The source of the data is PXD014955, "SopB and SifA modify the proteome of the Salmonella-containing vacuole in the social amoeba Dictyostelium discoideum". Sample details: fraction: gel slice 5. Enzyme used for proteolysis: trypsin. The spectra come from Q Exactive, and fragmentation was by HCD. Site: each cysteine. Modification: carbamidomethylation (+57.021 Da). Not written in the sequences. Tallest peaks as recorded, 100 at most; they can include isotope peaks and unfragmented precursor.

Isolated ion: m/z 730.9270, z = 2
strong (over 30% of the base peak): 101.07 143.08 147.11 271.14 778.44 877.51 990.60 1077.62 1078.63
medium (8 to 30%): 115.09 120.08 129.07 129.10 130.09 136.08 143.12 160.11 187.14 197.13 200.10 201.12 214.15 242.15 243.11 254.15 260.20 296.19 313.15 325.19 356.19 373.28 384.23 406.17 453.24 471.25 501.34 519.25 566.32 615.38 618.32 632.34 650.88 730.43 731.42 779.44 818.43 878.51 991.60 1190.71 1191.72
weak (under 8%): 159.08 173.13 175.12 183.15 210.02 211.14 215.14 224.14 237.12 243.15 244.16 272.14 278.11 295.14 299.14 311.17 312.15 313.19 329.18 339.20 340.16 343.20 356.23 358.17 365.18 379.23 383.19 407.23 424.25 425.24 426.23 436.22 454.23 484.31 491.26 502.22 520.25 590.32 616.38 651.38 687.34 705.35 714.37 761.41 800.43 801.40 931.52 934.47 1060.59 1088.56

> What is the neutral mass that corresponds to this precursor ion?
Using (m/z − 1.00728) × 2, the mass is 1459.839 Da.

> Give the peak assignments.
y1 +K	147.11
y2 +I	260.20
y3 +L	373.28
y4 +Q	501.34
y5 +N	615.38
y6 +Y	778.44
y7 +V	877.51
y8 +L	990.60
y9 +S	1077.62
y10 +L	1190.71
b2 +AA	143.08
b3 +Q	271.14
b4 +L	384.23
b5 +S	471.25
b10	1088.56
y1-H2O	129.10
y1-NH3	130.09
y4-NH3	484.31
y6-NH3	761.41
y9-NH3	1060.59
y11-H2O++	650.88
b5-H2O	453.24
b6-H2O	566.32
a2	115.09
a3	243.15
a4	356.23
internal LS-CO	173.13
internal AQ	200.10
internal LS	201.12
internal QL-CO	214.15
internal QL	242.15
internal NQ	243.11
internal YN	278.11
internal QLS-H2O	311.17
internal AQL	313.19
internal QLS	329.18
internal NQL	356.19
internal YNQ	406.17
internal YNQL	519.25
immonium Q	101.07
immonium Y	136.08
internal YNQL 13C	520.25
y5 13C	616.38
y11-H2O++ 13C	651.38
y6 13C	779.44
y7 13C	878.51
y8 13C	991.60
y9 13C	1078.63
y10 13C	1191.72

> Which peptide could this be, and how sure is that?
AAQLSLVYNQLIK
Reliability: 0.99
Alternatives: none